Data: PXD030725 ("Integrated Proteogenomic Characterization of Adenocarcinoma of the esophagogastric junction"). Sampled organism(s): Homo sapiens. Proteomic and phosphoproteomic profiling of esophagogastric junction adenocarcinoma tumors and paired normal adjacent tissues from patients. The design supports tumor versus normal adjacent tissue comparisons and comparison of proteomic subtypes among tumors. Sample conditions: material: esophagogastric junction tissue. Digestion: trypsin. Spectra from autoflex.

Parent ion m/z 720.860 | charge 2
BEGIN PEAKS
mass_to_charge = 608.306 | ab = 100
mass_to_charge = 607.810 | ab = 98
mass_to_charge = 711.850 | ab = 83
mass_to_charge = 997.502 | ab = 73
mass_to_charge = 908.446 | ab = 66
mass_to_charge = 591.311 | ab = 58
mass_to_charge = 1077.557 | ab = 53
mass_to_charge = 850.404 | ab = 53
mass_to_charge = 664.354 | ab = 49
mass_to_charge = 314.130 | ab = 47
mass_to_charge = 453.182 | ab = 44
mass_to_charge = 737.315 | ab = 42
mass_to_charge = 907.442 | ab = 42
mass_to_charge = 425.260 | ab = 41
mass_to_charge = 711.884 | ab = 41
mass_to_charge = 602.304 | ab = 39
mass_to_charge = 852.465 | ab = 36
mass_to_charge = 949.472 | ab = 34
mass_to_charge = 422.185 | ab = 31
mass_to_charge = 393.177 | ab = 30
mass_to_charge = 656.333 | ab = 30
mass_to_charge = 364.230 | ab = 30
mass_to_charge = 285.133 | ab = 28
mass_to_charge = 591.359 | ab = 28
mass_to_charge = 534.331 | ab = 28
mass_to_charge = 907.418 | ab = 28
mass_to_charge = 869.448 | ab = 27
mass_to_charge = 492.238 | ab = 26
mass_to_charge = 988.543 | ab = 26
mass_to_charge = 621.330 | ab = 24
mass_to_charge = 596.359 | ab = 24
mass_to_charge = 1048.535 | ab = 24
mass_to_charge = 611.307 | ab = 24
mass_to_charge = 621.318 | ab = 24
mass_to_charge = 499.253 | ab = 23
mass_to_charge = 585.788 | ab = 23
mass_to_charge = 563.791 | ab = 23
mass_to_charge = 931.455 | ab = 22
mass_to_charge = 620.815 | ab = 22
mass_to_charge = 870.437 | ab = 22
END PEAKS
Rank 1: unassigned